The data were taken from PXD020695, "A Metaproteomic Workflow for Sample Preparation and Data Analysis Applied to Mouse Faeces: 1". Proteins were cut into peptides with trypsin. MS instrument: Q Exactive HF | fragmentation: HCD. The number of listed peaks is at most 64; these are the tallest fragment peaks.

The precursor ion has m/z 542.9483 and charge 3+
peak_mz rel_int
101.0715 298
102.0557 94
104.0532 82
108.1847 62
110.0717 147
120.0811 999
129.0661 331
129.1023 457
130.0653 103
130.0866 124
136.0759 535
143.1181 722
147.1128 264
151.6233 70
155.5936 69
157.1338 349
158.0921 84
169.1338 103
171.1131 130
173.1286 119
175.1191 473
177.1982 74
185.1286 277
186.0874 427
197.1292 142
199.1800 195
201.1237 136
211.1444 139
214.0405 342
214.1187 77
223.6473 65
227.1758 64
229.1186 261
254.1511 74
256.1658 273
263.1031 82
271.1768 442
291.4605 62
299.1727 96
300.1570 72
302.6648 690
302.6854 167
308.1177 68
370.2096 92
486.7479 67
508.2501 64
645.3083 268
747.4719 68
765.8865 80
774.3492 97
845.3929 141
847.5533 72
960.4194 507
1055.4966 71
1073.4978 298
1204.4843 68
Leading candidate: AGGIAAIIDAEHAFDR
P(correct): 50%
Runners-up: AGGLAAIIDAEHAFDR (50%)
These differ only by I and L, which have the same mass.
Fragment matches, assuming the first:
* 120.0811 = Imm-F
* 960.4194 = y8+
* 175.1191 = y1+
* 271.1768 = a4+
* 186.0874 = b3+
* 129.0661 = b2+
* 101.0715 = a2+
* 1073.4978 = y9+
* 256.1658 = internal IAA
* 645.3083 = y5+
* 110.0717 = Imm-H
* 845.3929 = y7+
* 774.3492 = y6+
* 299.1727 = b4+
* 102.0557 = Imm-E
* 370.2096 = b5+
* 158.0921 = a3+
* 300.1570 = internal IDA
* 1055.4966 = y9-H2O+
* 508.2501 = y4+